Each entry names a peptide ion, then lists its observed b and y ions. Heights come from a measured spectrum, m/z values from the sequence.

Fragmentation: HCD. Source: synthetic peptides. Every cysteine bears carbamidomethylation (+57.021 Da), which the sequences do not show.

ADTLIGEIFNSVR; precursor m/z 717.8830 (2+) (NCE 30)
175.12(4) = y1 / 187.07(2) = b2 / 274.19(1) = y2 / 288.12(25) = b3 / 361.22(2) = y3 / 401.20(20) = b4 / 475.26(5) = y4 / 514.29(6) = b5 / 517.79(1) = y9++ / 622.33(17) = y5 /
700.35(3) = b7 / 735.41(13) = y6 / 864.46(11) = y7 / 921.48(100) = y8 / 1034.56(38) = y9 / 1147.65(3) = y10

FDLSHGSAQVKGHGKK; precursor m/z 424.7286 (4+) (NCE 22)
147.11(6) = y1 / 263.10(10) = b2 / 300.64(2) = b5++ / 411.90(8) = y12+++ / 440.91(12) = y13+++ / 478.60(52) = y14+++ / 516.95(100) = y15+++ / 520.30(2) = y10++ / 526.31(3) = y5 / 548.81(9) = y11++ /
617.34(2) = y12++ / 654.40(1) = y6 / 660.86(4) = y13++

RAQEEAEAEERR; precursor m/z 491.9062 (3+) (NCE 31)
166.11(95) = y2++ / 175.12(45) = y1 / 230.63(53) = y3++ / 295.16(5) = y4++ / 307.65(5) = b5++ / 330.67(100) = y5++ / 343.17(8) = b6++ / 356.20(10) = b3 / 430.71(60) = y7++ / 495.24(26) = y8++ /
589.31(6) = y4 / 614.29(47) = b5 / 623.79(13) = y10++ / 650.30(35) = b11++ / 659.31(79) = y11++ / 685.33(26) = b6 / 814.37(40) = b7 / 885.41(10) = b8 / 1014.45(16) = b9 / 1143.49(29) = b10

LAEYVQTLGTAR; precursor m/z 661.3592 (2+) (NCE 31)
175.12(10) = y1 / 185.13(57) = b2 / 246.16(5) = y2 / 314.17(47) = b3 / 347.20(6) = y3 / 373.71(2) = y7++ / 404.23(37) = y4 / 423.25(2) = y8++ / 477.23(17) = b4 / 504.78(1) = y9++ /
517.31(23) = y5 / 569.30(1) = y10++ / 576.30(7) = b5 / 618.36(49) = y6 / 746.42(100) = y7 / 805.41(2) = b7 / 845.48(63) = y8 / 1008.55(41) = y9 / 1137.59(27) = y10 / 1208.63(9) = y11

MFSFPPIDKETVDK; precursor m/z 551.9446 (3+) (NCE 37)
147.11(17) = y1 / 262.14(19) = y2 / 279.12(11) = b2 / 361.21(3) = y3 / 366.15(4) = b3 / 462.26(6) = y4 / 522.78(39) = y9++ / 571.31(100) = y10++ / 591.30(5) = y5 / 719.39(8) = y6 /
834.42(13) = y7 / 947.50(9) = y8 / 1044.56(36) = y9 / 1141.61(19) = y10

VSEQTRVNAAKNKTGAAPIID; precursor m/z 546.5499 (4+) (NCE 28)
134.04(55) = y1 / 187.11(16) = b2 / 247.13(32) = y2 / 316.15(1) = b3 / 351.18(2) = b6++ / 400.72(2) = b7++ / 444.21(3) = b4 / 457.74(4) = b8++ / 493.26(7) = b9++ / 528.78(4) = b10++ /
564.32(1) = y11++ / 576.31(16) = b17+++ / 599.34(15) = y6 / 608.66(71) = b18+++ / 623.35(1) = y18+++ / 635.36(2) = y13++ / 646.36(100) = b19+++ / 649.84(1) = b12++ / 684.05(7) = b20+++ / 695.37(2) = y20+++ /
701.36(2) = b6 / 800.43(2) = b7 / 828.44(3) = b16++ / 863.96(20) = b17++ / 912.49(1) = b18++ / 969.03(19) = b19++ / 985.51(1) = b9 / 1056.54(2) = b10

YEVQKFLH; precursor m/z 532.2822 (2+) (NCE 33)
156.08(100) = y1 / 269.16(24) = y2 / 293.11(94) = b2 / 336.70(4) = y5++ / 386.23(19) = y6++ / 392.18(9) = b3 / 416.23(27) = y3 / 450.75(11) = y7++ / 544.32(34) = y4 / 648.34(4) = b5 /
672.38(27) = y5 / 771.45(55) = y6 / 795.40(9) = b6 / 900.49(12) = y7 / 908.49(7) = b7

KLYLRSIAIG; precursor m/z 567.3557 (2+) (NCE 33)
189.12(15) = y2 / 242.19(7) = b2 / 260.16(2) = y3 / 381.24(2) = b6++ / 405.25(3) = b3 / 437.78(9) = b7++ / 473.30(26) = b8++ / 529.84(11) = b9++ / 616.38(8) = y6 / 674.43(2) = b5 /
729.46(20) = y7 / 761.47(3) = b6 / 874.55(11) = b7 / 892.53(100) = y8 / 945.59(57) = b8 / 1005.61(60) = y9

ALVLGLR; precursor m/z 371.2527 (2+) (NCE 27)
175.12(8) = y1 / 185.13(43) = b2 / 279.19(3) = y5++ / 284.20(11) = b3 / 288.20(1) = y2 / 345.22(36) = y3 / 458.31(73) = y4 / 557.38(100) = y5 / 670.46(3) = y6

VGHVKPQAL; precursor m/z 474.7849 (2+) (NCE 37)
132.10(25) = y1 / 157.10(5) = b2 / 203.14(17) = y2 / 294.16(100) = b3 / 331.20(7) = y3 / 393.22(26) = b4 / 396.74(20) = y7++ / 409.24(2) = b8++ / 425.25(19) = y8++ / 428.25(46) = y4 /
521.32(5) = b5 / 556.35(24) = y5 / 655.41(18) = y6 / 746.43(5) = b7 / 792.47(2) = y7 / 817.47(2) = b8 / 849.49(2) = y8